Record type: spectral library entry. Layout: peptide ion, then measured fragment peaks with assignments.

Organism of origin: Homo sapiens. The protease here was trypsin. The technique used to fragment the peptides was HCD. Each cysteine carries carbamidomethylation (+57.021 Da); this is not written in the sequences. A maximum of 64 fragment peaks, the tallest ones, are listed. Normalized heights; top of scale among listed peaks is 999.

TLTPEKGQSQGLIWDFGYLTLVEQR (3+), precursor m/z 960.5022
120.08 [52] (imm F)
136.08 [75] (imm Y)
159.09 [378] (imm W)
175.12 [159] (y1)
187.14 [493] (a2)
215.14 [526] (b2)
227.10 [89] (int. PE)
285.09 [60]
300.17 [72] (int. IW)
302.11 [200] (int. WD)
303.18 [404] (y2)
316.19 [361] (b3)
320.12 [55] (int. DFG)
355.20 [116] (b7-H2O^2)
368.16 [66] (int. FGY)
415.20 [171] (y3-NH3)
432.22 [575] (y3)
499.77 [71]
531.29 [569] (y4)
546.77 [66]
555.28 [135] (b11-H2O^2)
564.29 [274] (b11^2)
570.30 [53]
598.32 [73]
603.81 [52]
606.83 [138]
611.83 [146] (b12-H2O^2)
620.83 [173] (b12^2)
644.37 [472] (y5)
670.35 [87]
670.84 [57] (y11^2)
677.37 [82] (b13^2)
745.42 [975] (y6)
755.37 [182] (y12-NH3^2)
770.41 [105] (b14^2)
812.37 [143]
827.92 [54] (b15^2)
828.42 [61] (b15^2 iso1)
855.45 [84] (b8)
856.42 [87]
858.50 [824] (y7)
897.48 [77]
913.44 [63]
925.47 [371]
930.47 [64]
1021.57 [478] (y8)
1026.53 [154]
1038.56 [342]
1070.54 [63] (b10)
1078.59 [999] (y9)
1127.57 [133] (b11)
1139.60 [127]
1222.63 [56] (b12-H2O)
1224.63 [70] (b22^2)
1225.66 [626] (y10)
1240.65 [281] (b12)
1282.67 [99]
1333.69 [64]
1336.72 [57] (b13-NH3)
1339.66 [99]
1340.68 [700] (y11)
1353.73 [280] (b13)
1526.76 [649] (y12)
1639.84 [96] (y13)
Conf.: 99%

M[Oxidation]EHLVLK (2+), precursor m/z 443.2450
110.07 [170] (imm H)
129.10 [766] (y1-H2O)
130.09 [680] (y1-NH3)
147.11 [999] (y1)
167.08 [50]
185.09 [136]
195.08 [47]
213.09 [119] (b2-CH4SO)
213.16 [64] (int. LV)
223.15 [47] (int. HL-CO)
239.10 [76]
242.19 [90] (y2-H2O)
249.09 [198] (a2)
251.15 [138] (int. HL)
259.08 [97] (b2-H2O)
260.20 [512] (y2)
277.09 [118] (b2)
299.65 [81]
305.21 [243] (y5^2)
322.11 [50]
331.10 [74]
332.21 [95]
350.15 [141] (b3-CH4SO)
350.22 [190] (int. HLV)
359.27 [241] (y3)
360.73 [50] (y6-H2O^2)
374.72 [74]
380.19 [63] (int. EHL)
380.74 [108]
388.72 [272]
393.73 [88]
396.13 [93] (b3-H2O)
397.23 [107]
397.73 [124]
401.72 [51]
402.24 [55]
402.73 [692]
408.19 [74]
411.25 [847] (prec-CH4SO^2)
414.14 [355] (b3)
425.24 [75]
434.73 [66] (prec-NH3^2)
446.20 [91]
463.23 [123] (b4-CH4SO)
463.30 [123] (int. HLVL)
472.35 [290] (y4)
489.25 [54]
499.23 [214] (a4)
507.26 [61]
517.24 [58]
521.61 [98]
527.23 [561] (b4)
545.27 [136]
562.30 [220] (b5-CH4SO)
598.30 [163] (a5)
609.41 [544] (y5)
626.30 [906] (b5)
675.38 [144] (b6-CH4SO)
711.39 [70]
719.41 [56]
720.44 [64] (y6-H2O)
738.45 [169] (y6)
739.37 [300]
748.43 [126]
Conf.: 99%